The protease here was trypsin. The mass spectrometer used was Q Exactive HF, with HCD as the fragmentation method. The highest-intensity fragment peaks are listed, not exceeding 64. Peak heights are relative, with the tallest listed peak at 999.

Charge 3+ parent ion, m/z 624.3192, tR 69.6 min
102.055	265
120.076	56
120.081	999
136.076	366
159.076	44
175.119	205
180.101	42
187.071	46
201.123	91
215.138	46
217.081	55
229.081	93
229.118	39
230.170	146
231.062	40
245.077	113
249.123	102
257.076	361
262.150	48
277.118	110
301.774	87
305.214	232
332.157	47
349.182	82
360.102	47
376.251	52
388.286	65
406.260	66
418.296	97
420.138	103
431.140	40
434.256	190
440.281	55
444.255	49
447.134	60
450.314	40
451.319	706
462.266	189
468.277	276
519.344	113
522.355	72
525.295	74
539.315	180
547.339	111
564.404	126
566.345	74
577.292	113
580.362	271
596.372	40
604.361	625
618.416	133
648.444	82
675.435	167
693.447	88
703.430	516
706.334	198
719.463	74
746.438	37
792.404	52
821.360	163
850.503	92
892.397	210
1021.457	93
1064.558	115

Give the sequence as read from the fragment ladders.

Since the precursor at m/z 624.3192 has charge 3+, its neutral mass is 1869.936 Da.

y ladder from the C-terminus, baseline water + proton = 19.018:
y1 175.119: +156.101 = R
y2 262.150: +87.031 = S
y3 349.182: +87.032 = S
y4 462.266: +113.084 = L/I
y5 577.292: +115.026 = D
y6 706.334: +129.042 = E
y7 821.360: +115.026 = D
y8 892.397: +71.037 = A
Spacing between the final y ion and MH+: 978.55 = residues not identified by this step

b series, N-terminal residue first, counted from a proton (1.007):
b1 434.256: +433.249 = E with the terminal +304.21
b2 547.339: +113.083 = L/I
b3 604.361: +57.022 = G
b4 703.430: +99.069 = V
b5 850.503: +147.073 = F

Between the cleavages of b 850.503 and y 892.397, by the precursor mass: 129.05 = E

The spectrum is assigned to (tmtpro)-EIGVFEADEDISSR, calculated mass 1869.928 Da. These steps cannot tell L from I.

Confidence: 99%
Peak annotations:
m/z 175.12: y1
m/z 262.15: y2
m/z 349.18: y3
m/z 462.27: y4
m/z 577.29: y5
m/z 706.33: y6
m/z 821.36: y7
m/z 892.40: y8
m/z 434.26: b1
m/z 547.34: b2
m/z 604.36: b3
m/z 703.43: b4
m/z 850.50: b5
m/z 332.16: y3-17
m/z 444.26: y4-18
m/z 406.26: a1
m/z 519.34: a2
m/z 675.44: a4
m/z 159.08: int(AD-28)
m/z 187.07: int(AD)
m/z 201.12: int(IS)
m/z 217.08: int(DE-28)
m/z 229.12: int(DI)
m/z 245.08: int(DE)
m/z 249.12: int(FE-28)
m/z 277.12: int(FE)
m/z 360.10: int(DED)
m/z 431.14: int(ADED)
m/z 102.06: immonium E
m/z 120.08: immonium F
m/z 305.21: cleaved tag